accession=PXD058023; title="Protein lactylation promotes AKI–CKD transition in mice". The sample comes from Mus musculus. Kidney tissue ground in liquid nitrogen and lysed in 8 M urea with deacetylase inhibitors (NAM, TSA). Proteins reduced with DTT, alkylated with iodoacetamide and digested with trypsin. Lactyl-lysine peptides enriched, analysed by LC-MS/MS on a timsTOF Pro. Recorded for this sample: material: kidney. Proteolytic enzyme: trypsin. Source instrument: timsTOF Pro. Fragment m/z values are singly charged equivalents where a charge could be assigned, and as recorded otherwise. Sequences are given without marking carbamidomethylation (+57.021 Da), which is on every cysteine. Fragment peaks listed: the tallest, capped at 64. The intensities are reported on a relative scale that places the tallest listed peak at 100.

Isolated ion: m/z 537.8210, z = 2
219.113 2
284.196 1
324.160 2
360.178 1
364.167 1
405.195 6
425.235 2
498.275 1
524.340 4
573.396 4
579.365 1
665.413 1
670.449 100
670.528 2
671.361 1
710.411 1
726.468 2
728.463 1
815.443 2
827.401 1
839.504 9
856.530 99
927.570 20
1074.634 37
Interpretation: FAWPK[hydroxyisobutyryl]VLK
Match probability: 90%
PTMs: hydroxyisobutyrylation on K5
Calculated mass: 1073.6274 Da
Mass error: +0.1 ppm
Matched intensity: 94%
Neutral mass: 1073.627 Da
Residues whose order the peaks leave open: K5-V6, L7-K8
Marked peaks:
y5: 670.45
y6: 856.53
parent: 1074.63
y7: 927.57
y6-17: 839.50
b3: 405.20
int. PK[hydroxyisobutyryl]VL: 524.34
y4: 573.40
b2: 219.11
b6: 815.44
int. WPK[hydroxyisobutyryl]: 498.28